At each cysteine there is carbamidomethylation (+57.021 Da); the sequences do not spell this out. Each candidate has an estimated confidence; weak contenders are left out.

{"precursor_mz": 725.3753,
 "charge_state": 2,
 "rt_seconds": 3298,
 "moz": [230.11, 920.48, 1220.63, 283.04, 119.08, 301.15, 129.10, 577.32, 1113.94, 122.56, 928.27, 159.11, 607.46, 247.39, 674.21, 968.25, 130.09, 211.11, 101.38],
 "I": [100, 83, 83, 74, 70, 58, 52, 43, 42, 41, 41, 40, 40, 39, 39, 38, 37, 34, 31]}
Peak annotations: 577.32 [y5] | 920.48 [y8 +TLE] | 1220.63 [y11 +ATQ] | 230.11 [b2 +TQ] | 301.15 [b3 +A] | 129.10 [y1-H2O] | 130.09 [y1-NH3]
Leading candidate: TQATQTLETTLDK
How sure: 0.90
Modifications: none | Elemental formula: C60H104N16O25 | Calculated mass: 1448.7359 Da | Error: +0.1 ppm | Intensity explained: 46% | Protein match: Endoplasmic reticulum lectin (os9, A0A671TF49) | Taxon: Sparus aurata | Neutral mass: 1448.736 Da | Stretches of unproven order: T1-Q2, T4-Q5, T6-E8, T9-K13

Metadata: The sample analysed here came from Sparus aurata. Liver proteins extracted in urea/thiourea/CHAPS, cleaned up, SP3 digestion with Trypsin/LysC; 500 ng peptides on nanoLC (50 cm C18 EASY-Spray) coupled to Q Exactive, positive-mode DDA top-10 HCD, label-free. Recorded for this sample: material: liver; trial: net handling; time: 45 days. Peptides were produced with trypsin as the protease. The measurements were made on Q Exactive.